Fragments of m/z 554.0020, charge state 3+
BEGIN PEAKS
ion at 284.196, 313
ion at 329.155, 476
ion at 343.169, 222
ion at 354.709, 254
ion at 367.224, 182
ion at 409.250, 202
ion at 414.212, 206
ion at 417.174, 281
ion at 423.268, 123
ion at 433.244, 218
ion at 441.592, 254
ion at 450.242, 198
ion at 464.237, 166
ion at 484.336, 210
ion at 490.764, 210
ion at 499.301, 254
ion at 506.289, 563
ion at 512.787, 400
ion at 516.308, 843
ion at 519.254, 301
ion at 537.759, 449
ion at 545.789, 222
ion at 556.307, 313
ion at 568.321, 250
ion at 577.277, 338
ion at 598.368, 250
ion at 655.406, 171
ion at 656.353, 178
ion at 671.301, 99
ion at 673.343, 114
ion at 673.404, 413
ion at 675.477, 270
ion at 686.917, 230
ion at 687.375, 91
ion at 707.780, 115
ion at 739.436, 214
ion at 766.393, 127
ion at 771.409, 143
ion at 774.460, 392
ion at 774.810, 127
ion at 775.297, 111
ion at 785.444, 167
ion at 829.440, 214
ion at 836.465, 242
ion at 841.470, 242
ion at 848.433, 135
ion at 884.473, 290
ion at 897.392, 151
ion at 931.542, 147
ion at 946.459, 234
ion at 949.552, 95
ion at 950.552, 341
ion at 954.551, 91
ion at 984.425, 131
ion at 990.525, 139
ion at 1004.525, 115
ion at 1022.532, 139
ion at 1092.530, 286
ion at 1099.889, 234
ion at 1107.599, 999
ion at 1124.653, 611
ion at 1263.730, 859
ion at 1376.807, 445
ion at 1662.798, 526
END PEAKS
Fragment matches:
| m/z | ion |
|---|---|
| 423.268 | y3 |
| 673.404 | y5 |
| 836.465 | y6 |
| 949.552 | y7 |
| 568.321 | y8 2+ |
| 1263.730 | y9 |
| 1376.807 | y10 |
| 516.308 | y12 3+ |
| 284.196 | b3 |
| 1124.653 | b9 |
Possible identities:
1. IAVLKWLYHLYIK, probability 0.99
PTMs: none; Theoretical neutral mass: 1658.9912 Da; Error: -4.2 ppm; Matched intensity: 24%; Cleavages seen: 9 of 12; Source protein: Protein VAC14 homolog (Vac14, Q80WQ2); Protein positions: 419-431; Organism: Mus musculus; Neutral mass: 1658.984 Da; Residues whose order the peaks leave open: A2-V3, Y11-K13

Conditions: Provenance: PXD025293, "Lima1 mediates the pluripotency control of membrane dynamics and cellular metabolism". The sample material stems from Mus musculus. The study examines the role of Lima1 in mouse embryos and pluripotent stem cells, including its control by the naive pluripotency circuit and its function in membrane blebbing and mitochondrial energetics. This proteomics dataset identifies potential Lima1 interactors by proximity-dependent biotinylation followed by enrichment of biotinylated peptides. Sample details: treatment: proximity-dependent biotinylation of Lima1 interactors; extract: anti-biotin antibody enrichment of biotinylated peptides. Digested with trypsin. The instrument used was timsTOF Pro. These are deconvoluted peaks, so an ion of higher charge, the precursor included, can appear at its 1+ m/z.